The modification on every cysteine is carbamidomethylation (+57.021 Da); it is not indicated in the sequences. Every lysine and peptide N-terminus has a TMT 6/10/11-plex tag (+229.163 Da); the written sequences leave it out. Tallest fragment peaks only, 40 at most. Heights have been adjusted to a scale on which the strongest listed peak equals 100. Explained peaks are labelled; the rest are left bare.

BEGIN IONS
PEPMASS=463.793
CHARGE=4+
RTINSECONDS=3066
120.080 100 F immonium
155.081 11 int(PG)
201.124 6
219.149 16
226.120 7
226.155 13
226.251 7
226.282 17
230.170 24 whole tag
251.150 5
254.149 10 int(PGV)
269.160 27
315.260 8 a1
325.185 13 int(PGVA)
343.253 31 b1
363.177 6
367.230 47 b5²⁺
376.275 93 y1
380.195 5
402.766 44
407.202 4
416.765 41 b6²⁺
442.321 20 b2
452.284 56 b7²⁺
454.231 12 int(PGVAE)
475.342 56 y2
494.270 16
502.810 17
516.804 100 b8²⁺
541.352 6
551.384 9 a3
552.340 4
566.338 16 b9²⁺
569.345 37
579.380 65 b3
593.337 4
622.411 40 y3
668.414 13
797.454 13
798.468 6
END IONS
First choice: LVHPGVAEVVFVK
Est. probability: 0.99
Elemental formula: C83[13C]8H148N18[15N]2O20; Explained intensity: 73%; Cleavages seen: 11 of 12; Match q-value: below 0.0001; Stretches of unproven order: P4-G5

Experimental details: Derived from Homo sapiens. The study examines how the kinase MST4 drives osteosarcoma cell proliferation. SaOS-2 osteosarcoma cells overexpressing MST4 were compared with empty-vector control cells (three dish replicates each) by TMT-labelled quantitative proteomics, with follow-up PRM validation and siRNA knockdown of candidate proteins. The sample: strain: SaOS-2; material: osteosarcoma cells; tmt mix: MST4 overexpression and empty vector control, three replicates each. The protein sample was treated with trypsin for digestion. Setup: Orbitrap Fusion, HCD.